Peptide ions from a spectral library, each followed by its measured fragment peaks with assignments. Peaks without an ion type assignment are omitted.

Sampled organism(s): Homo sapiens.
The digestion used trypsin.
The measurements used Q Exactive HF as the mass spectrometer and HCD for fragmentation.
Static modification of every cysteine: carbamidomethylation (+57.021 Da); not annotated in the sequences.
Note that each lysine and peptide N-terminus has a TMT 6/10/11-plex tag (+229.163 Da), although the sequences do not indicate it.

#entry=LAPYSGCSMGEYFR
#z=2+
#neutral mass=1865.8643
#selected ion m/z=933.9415
1525.629 (59) "y13 M+1"
1524.626 (49) "y13"
1454.589 (123) "y12 M+1"
1453.587 (86) "y12"
1356.543 (24) "y11"
1193.471 (52) "y10"
1107.447 (34) "y9 M+1"
1106.443 (28) "y9"
889.391 (26) "y7"
818.463 (25) "b6"
802.358 (26) "y6"
761.442 (26) "b5"
674.408 (52) "b4"
671.316 (31) "y5"
646.415 (27) "a4"
485.251 (84) "y3"
468.225 (29) "y3-NH3"
414.291 (224) "b2"
405.145 (20) "internal-SMGE"
386.296 (75) "a2"
350.135 (22) "internal-GEY"
348.155 (28) "internal-PYS"
343.254 (506) "b1"
322.188 (21) "y2"
315.259 (332) "a1"
305.161 (63) "y2-NH3"
261.123 (40) "internal-PY"
233.128 (79) "internal-PY-CO"
230.170 (999) "intact tag"
175.119 (169) "y1"
169.097 (21) "internal-AP"
158.093 (48) "y1-NH3"
141.102 (26) "internal-AP-CO"
136.076 (169) "immonium Y"
133.043 (36) "immonium C(cam)"
120.081 (88) "immonium F"
112.087 (22) "immonium R-NH3"
//
How sure: 0.99

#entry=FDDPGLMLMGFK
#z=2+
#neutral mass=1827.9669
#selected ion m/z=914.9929
1222.692 (153) "y9"
1118.574 (67) "b8"
1090.576 (31) "a8"
1005.492 (171) "b7"
955.530 (60) "y6"
874.451 (112) "b6"
846.456 (163) "a6"
824.490 (98) "y5"
761.366 (149) "b5"
711.406 (146) "y4"
607.293 (999) "b3"
589.283 (38) "b3-H2O"
580.366 (172) "y3"
523.345 (82) "y2"
512.291 (49) "internal-PGLML"
492.266 (432) "b2"
399.207 (55) "internal-PGLM"
385.135 (32) "internal-DDPG"
377.238 (133) "b1"
376.276 (224) "y1"
349.244 (97) "a1"
268.165 (133) "internal-PGL"
230.170 (842) "intact tag"
213.087 (42) "internal-DP"
155.082 (120) "internal-PG"
120.081 (102) "immonium F"
//
How sure: 0.99